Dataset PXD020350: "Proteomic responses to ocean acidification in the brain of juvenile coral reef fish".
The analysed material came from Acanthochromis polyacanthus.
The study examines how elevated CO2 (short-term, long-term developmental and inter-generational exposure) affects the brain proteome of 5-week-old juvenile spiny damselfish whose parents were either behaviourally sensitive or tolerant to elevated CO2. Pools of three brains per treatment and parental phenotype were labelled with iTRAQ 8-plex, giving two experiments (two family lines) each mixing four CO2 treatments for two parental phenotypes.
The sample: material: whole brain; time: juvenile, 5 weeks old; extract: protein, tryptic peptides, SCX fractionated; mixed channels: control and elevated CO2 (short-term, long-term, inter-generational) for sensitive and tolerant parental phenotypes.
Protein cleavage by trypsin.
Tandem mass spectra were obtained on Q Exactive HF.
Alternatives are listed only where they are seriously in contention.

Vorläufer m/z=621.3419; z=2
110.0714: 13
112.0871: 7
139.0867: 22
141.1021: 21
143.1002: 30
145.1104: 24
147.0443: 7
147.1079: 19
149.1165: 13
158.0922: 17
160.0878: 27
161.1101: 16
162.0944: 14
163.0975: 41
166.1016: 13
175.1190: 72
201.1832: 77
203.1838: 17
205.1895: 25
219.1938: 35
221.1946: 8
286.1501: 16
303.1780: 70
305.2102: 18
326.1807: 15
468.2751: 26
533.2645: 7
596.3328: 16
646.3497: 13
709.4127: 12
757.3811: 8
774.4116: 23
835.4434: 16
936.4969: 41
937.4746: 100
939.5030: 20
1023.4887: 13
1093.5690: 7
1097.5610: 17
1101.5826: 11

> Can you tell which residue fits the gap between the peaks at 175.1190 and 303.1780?
Measured gap 128.0590 versus residue mass 128.0586: a match to glutamine (Q).

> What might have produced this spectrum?
(+304.21)-YQLTEQR
Conf.: firm, 99%
Alternative assignments: nothing close

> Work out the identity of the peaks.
[(112.0871, "imm R-NH3"), (158.0922, "y1-NH3"), (175.1190, "y1"), (286.1501, "y2-NH3"), (303.1780, "y2"), (305.2102, "tag ion"), (468.2751, "b1"), (533.2645, "y4"), (596.3328, "b2"), (646.3497, "y5"), (709.4127, "b3"), (757.3811, "y6-NH3"), (774.4116, "y6"), (939.5030, "b5")]

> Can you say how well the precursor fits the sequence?
theoretical_mz=621.3432; error=-2.1 ppm.

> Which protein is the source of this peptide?
Large ribosomal subunit protein eL6 (A0A3Q1EGD1), residues 210 to 216.